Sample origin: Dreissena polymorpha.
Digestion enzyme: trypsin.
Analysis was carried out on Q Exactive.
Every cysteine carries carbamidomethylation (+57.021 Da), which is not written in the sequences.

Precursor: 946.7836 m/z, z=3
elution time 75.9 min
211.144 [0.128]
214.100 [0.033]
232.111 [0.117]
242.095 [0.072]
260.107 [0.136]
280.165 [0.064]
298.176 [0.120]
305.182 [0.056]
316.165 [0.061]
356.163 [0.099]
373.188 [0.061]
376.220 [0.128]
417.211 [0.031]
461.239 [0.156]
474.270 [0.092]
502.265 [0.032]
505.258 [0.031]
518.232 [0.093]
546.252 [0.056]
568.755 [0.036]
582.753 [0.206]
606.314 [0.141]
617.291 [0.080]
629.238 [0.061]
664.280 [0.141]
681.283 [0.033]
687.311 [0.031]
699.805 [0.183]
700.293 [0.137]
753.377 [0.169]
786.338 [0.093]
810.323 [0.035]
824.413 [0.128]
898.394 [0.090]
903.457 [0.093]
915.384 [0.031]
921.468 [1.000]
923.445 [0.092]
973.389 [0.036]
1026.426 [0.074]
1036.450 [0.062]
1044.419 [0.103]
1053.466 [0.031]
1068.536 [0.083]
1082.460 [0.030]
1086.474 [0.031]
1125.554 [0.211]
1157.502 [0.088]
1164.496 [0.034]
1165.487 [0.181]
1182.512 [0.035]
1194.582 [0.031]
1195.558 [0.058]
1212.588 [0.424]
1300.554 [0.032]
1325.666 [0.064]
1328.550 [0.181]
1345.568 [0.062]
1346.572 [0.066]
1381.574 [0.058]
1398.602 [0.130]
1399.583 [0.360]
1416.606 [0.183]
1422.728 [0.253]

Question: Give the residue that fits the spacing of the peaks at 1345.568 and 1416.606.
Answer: They sit 71.038 apart, and that matches alanine (A) (residue mass 71.037).

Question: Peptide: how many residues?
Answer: 26 residues long.

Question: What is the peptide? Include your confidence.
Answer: QMIEEGLDHEYAPISGFPAFTEASAK
Posterior probability: 0.99

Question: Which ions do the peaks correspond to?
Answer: int(PI) = 211.144, a(2) = 232.111, b(2)-H2O = 242.095, b(2) = 260.107, int(PIS-H2O) = 280.165, int(PIS) = 298.176, y(3) = 305.182, int(FPA) = 316.165, b(3)-NH3 = 356.163, b(3) = 373.188, y(4) = 376.220, int(PAFT) = 417.211, y(9)(2+) = 461.239, int(PISGF) = 502.265, y(5) = 505.258, b(9)-H2O(2+) = 518.232, int(PAFTE) = 546.252, b(10)-H2O(2+) = 582.753, y(6) = 606.314, int(PAFTEA) = 617.291, b(11)-H2O(2+) = 664.280, b(12)-H2O(2+) = 699.805, b(12)-NH3(2+) = 700.293, y(7) = 753.377, y(8) = 824.413, b(8)-H2O = 898.394, y(9)-H2O = 903.457, y(9) = 921.468, b(9)-NH3 = 1036.450, b(9) = 1053.466, y(10) = 1068.536, y(11) = 1125.554, b(10)-H2O = 1164.496, b(10)-NH3 = 1165.487, b(10) = 1182.512, y(12)-H2O = 1194.582, y(12)-NH3 = 1195.558, y(12) = 1212.588, y(13) = 1325.666, b(11)-NH3 = 1328.550, b(11) = 1345.568, b(11) M+1 = 1346.572, b(12)-H2O = 1398.602, b(12)-NH3 = 1399.583, b(12) = 1416.606, y(14) = 1422.728

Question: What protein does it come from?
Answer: Aspartate aminotransferase (DPMN_173417, A0A9D4E5F0), residues 86 to 111.

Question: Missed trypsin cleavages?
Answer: No.

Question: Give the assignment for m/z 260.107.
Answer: The signal at m/z 260.107 corresponds to b(2), namely the first 2 residues (QM), charge 1+.